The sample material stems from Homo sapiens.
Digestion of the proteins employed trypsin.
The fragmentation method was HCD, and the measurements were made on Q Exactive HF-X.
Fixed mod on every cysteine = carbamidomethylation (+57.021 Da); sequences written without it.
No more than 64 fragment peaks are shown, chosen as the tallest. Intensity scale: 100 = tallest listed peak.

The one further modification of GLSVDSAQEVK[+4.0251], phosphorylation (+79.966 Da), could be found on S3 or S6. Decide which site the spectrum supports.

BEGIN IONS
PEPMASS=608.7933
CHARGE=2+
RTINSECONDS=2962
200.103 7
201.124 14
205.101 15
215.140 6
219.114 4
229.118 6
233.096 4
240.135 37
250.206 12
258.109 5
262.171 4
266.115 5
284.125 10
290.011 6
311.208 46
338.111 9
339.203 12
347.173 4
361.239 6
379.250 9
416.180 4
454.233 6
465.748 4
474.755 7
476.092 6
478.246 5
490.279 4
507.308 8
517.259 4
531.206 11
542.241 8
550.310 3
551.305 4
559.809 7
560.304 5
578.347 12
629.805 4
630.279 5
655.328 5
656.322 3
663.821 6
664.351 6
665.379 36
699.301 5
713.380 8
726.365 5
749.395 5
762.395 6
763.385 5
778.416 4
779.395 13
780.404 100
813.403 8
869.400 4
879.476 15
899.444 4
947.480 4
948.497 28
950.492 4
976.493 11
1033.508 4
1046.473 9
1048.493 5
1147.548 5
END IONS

It is S3, and not S6, that fits y6 at 665.379, y7 at 780.404 and y8 at 879.476. Result: site S3, GLS[+79.9663]VDSAQEVK[+4.0251].

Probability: 99%
Marked peaks:
mz,ion
200.103,int(AQ)
201.124,int(EV-CO)
229.118,int(EV)
240.135,b3-H3PO4
250.206,y2
258.109,int(QE)
338.111,b3
339.203,b4-H3PO4
361.239,y3-H2O
379.250,y3
416.180,int(SAQE)
454.233,b5-H3PO4
474.755,y9-H3PO4²⁺
490.279,y4-NH3
507.308,y4
559.809,precursor-H3PO4²⁺
578.347,y5
665.379,y6
762.395,y7-H2O
763.385,y7-NH3
780.404,y7
869.400,b9-H3PO4
879.476,y8
948.497,y9-H3PO4
1046.473,y9